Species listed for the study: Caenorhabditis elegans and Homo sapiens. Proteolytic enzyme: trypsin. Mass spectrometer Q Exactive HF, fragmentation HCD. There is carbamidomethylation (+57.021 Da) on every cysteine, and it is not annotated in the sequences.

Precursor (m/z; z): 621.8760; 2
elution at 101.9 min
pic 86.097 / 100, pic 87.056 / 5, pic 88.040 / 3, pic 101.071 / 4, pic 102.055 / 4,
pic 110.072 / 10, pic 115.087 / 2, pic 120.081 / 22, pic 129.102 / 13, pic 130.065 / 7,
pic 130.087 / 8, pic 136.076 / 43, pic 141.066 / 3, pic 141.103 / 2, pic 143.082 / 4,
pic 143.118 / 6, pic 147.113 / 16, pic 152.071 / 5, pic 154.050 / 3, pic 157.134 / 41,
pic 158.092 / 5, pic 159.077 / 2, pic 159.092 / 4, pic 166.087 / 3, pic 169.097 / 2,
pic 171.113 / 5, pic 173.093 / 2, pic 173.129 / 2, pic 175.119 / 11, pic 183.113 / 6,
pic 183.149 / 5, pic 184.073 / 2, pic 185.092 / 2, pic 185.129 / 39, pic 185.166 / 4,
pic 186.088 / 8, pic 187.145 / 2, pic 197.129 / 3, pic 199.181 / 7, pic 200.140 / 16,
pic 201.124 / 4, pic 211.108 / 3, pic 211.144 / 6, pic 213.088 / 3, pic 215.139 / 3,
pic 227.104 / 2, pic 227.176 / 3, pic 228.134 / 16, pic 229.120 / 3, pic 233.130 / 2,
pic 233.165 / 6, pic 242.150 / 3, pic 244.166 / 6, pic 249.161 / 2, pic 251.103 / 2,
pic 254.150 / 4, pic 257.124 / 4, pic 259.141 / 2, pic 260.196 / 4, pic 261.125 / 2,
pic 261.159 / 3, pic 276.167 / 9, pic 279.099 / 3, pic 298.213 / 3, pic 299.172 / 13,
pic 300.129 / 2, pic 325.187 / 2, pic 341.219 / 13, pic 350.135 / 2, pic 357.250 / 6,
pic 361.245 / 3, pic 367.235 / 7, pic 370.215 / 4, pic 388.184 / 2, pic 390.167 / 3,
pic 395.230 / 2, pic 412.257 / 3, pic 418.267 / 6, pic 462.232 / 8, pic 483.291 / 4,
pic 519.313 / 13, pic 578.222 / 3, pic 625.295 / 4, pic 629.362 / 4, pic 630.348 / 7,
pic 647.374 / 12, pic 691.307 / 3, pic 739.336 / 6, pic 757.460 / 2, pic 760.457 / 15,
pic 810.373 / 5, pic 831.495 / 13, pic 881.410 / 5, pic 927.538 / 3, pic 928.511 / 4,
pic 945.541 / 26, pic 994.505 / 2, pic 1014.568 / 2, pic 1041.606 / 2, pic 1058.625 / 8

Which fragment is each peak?
| m/z | ion |
|---|---|
| 147.11 | y1 +K |
| 260.20 | y2 +I |
| 361.25 | y3 +T |
| 418.27 | y4 +G |
| 519.31 | y5 +T |
| 647.37 | y6 +Q |
| 760.46 | y7 +I |
| 831.50 | y8 +A |
| 945.54 | y9 +N |
| 1058.63 | y10 +I |
| 185.13 | b2 +AL |
| 298.21 | b3 +I |
| 412.26 | b4 +N |
| 483.29 | b5 +A |
| 129.10 | y1-H2O |
| 130.09 | y1-NH3 |
| 629.36 | y6-H2O |
| 630.35 | y6-NH3 |
| 928.51 | y9-NH3 |
| 395.23 | b4-NH3 |
| 157.13 | a2 |
| 141.07 | internal TG-H2O |
| 158.09 | internal NA-CO |
| 159.08 | internal TG |
| 186.09 | internal NA |
| 187.15 | internal TI-CO |
| 197.13 | internal TI-H2O |
| 199.18 | internal LI-CO |
| 200.14 | internal IN-CO |
| 215.14 | internal TI |
| 227.18 | internal LI |
| 228.13 | internal IN |
| 242.15 | internal IQ |
| 299.17 | internal INA |
| 341.22 | internal LIN |
| 388.18 | internal QTGT |
| 86.10 | L/I immonium |
| 87.06 | N immonium |
| 101.07 | Q immonium |

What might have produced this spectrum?
  ALINAIQTGTIK (99%)